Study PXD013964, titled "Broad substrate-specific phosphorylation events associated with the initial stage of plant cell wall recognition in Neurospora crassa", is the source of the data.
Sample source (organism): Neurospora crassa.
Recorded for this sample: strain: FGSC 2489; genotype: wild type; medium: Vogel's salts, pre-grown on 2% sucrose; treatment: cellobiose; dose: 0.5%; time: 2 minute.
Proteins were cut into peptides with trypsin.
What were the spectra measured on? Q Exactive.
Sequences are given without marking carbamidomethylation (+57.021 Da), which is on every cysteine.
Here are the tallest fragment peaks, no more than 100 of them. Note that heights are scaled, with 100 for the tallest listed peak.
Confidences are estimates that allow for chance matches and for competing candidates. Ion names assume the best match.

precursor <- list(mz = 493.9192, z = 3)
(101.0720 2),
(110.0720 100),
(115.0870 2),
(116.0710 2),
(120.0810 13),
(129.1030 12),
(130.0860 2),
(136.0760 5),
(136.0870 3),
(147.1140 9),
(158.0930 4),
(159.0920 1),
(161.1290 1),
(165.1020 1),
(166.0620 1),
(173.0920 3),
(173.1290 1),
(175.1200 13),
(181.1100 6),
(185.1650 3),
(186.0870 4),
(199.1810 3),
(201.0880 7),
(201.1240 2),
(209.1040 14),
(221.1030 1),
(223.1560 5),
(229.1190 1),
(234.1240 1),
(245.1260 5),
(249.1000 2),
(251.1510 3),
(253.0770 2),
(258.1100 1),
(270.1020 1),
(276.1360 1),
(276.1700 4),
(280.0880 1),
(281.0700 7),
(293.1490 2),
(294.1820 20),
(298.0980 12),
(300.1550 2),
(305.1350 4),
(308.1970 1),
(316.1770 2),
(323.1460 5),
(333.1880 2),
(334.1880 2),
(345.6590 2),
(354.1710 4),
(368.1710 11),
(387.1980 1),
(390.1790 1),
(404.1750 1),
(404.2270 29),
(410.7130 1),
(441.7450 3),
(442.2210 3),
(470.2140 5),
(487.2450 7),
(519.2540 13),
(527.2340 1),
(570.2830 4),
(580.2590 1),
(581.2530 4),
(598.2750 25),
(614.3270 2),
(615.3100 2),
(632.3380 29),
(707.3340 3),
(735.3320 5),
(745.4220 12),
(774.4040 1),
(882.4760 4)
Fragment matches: 101.0720 Q immonium, 110.0720 H immonium, 120.0810 F immonium, 158.0930 y_1-NH3, 175.1200 y_1, 181.1100 a_2, 186.0870 AN internal, 201.1240 LD-CO internal, 209.1040 b_2, 223.1560 HI-CO internal, 229.1190 LD internal, 245.1260 y_2-NH3, 251.1510 HI internal, 258.1100 DAA internal, 276.1360 FQ internal, 300.1550 LDA internal, 305.1350 b_3-H2O, 323.1460 b_3, 333.1880 y_3, 368.1710 b_6²⁺, 387.1980 y_4-NH3, 390.1790 NFQ internal, 404.2270 y_4, 441.7450 y_8²⁺, 442.2210 a_4, 470.2140 b_4, 519.2540 y_5, 527.2340 NFQH internal, 570.2830 a_5, 580.2590 b_5-H2O, 581.2530 b_5-NH3, 598.2750 b_5, 614.3270 y_6-H2O, 615.3100 y_6-NH3, 632.3380 y_6, 735.3320 b_6, 745.4220 y_7, 882.4760 y_8
What it could be:
  HANFQHILDAASR (very high)
Modifications: none; Calculated mass: 1478.7379 Da; Mass error: -1.4 ppm; Intensity explained: 71%; Cleavages seen: 10 of 12; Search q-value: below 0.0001; Precursor neutral mass: 1478.736 Da; Order not fixed by the main ion series: H1-A2, A11-S12